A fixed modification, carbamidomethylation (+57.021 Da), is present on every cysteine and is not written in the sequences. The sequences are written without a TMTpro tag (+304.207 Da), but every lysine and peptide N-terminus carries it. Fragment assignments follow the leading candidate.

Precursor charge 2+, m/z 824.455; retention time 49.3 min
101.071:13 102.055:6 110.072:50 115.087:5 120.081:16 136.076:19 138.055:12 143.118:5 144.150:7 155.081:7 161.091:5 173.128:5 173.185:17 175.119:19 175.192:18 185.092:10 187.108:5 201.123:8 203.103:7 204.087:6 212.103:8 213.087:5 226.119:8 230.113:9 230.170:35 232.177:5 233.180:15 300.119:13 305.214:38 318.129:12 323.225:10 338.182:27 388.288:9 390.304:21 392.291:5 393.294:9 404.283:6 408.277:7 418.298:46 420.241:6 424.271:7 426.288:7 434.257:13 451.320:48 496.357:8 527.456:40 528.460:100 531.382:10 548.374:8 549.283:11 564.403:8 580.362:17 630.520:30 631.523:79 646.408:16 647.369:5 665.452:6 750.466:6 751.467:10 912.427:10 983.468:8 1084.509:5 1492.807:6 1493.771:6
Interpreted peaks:
y1 +K: 451.320
y2 +L: 564.403
y3 +T: 665.452
b1 +E: 434.257
b2 +D: 549.283
b5 +FSE: 912.427
b6 +A: 983.468
b7 +T: 1084.509
imm(E): 102.055
imm(F): 120.081
cleaved tag: 305.214
Proposed peptide: EDFSEATLK, 90%
Modified residues: only the fixed ones
Chemical formula: C61[13C]14H120N12[15N]4O24
Matched intensity: 17%
Bond coverage: 6 of 8

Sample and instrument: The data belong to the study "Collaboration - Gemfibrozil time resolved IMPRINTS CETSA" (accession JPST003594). The material is from Homo sapiens. The enzyme used for digestion was trypsin. MS/MS on Q Exactive, fragmentation by HCD.